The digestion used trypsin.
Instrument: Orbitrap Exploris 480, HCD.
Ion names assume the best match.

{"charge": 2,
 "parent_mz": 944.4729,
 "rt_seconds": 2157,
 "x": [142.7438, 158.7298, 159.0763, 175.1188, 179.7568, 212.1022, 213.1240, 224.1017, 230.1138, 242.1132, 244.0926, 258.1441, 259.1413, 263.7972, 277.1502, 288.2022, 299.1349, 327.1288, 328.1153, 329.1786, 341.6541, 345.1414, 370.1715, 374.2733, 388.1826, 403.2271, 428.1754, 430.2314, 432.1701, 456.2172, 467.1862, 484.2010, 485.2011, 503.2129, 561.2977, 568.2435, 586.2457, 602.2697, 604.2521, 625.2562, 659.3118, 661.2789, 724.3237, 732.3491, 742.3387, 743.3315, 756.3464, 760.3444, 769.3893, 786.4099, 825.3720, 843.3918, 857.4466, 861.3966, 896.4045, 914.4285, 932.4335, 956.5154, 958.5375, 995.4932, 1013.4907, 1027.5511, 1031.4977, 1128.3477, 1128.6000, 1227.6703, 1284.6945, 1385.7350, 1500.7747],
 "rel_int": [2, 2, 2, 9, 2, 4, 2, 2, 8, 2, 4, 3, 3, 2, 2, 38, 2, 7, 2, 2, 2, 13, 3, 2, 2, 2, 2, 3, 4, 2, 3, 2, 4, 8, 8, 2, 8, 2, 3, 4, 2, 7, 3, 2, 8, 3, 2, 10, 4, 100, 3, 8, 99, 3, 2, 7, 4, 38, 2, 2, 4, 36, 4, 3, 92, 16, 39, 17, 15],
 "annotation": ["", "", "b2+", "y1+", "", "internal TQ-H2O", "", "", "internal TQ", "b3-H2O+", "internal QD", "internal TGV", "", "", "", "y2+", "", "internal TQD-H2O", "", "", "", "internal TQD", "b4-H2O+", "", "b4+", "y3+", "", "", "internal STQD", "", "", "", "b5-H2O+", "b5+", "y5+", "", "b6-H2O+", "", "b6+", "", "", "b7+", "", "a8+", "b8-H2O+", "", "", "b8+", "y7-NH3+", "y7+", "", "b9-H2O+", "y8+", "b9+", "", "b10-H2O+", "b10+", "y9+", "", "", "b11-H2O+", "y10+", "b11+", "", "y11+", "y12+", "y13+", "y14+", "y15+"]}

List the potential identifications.
  ASTQDTGVTAVAPQGTDIR (99%)

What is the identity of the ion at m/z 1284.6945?
Ion: y13+. m/z: 1284.6945. Corresponds to the last 13 residues (GVTAVAPQGTDIR), charge 1+.

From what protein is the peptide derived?
Amino acid ABC transporter substrate-binding protein, PAAT family (Pden_5081, A1BC97), residues 150 to 168.

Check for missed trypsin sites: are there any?
No.

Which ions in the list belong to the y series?
y1, y2, y3, y5, y7, y8, y9, y10, y11, y12, y13, y14 and y15.